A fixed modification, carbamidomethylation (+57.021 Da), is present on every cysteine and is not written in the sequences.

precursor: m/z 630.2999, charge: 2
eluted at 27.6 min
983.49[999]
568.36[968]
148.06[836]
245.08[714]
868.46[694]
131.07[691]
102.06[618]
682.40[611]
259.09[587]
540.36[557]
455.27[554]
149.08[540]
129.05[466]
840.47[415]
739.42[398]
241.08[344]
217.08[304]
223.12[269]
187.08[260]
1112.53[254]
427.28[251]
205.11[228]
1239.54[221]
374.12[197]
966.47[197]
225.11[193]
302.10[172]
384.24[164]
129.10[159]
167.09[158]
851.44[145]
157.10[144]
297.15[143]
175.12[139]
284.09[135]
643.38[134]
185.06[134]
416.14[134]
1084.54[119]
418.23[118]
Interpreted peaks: 102.06 imm E, 148.06 y_1, 217.08 internal ED-28, 245.08 internal ED, 259.09 y_2-18, 284.09 internal GED-18, 302.10 internal GED, 374.12 y_3-18, 384.24 b_3, 416.14 internal NGED, 427.28 a_4, 455.27 b_4, 540.36 a_5, 568.36 b_5, 682.40 b_6, 739.42 b_7, 840.47 a_8, 851.44 b_8-17, 868.46 b_8, 966.47 b_9-17, 983.49 b_9, 1084.54 a_10, 1112.53 b_10
Candidate peptides:
1. RLNAINGEDEE [0.99]
Molecular formula: C50H82N16O22; Calculated monoisotopic mass: 1258.5790 Da; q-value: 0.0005; Protein match: Large ribosomal subunit protein uL18 C-terminal eukaryotes domain-containing protein (LOC112288928, A9TXS7); Neutral mass: 1258.585 Da; Residues the ladder does not order: R1-N3

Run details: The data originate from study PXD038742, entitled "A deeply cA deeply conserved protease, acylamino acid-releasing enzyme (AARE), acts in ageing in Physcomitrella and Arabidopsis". The study examines the role of acylamino acid-releasing enzymes (AARE), proteases acting on oxidized proteins, in plant ageing in the moss Physcomitrella and in Arabidopsis. Proteomics here covers immunoprecipitations of Citrine-tagged PpAARE isoforms from Physcomitrella protonema to identify the tagged protein and its interaction partners, including other AARE isoforms. Experimental condition: organism: Physcomitrella patens. Proteolytic enzyme: trypsin. For these measurements the instrument was Q Exactive.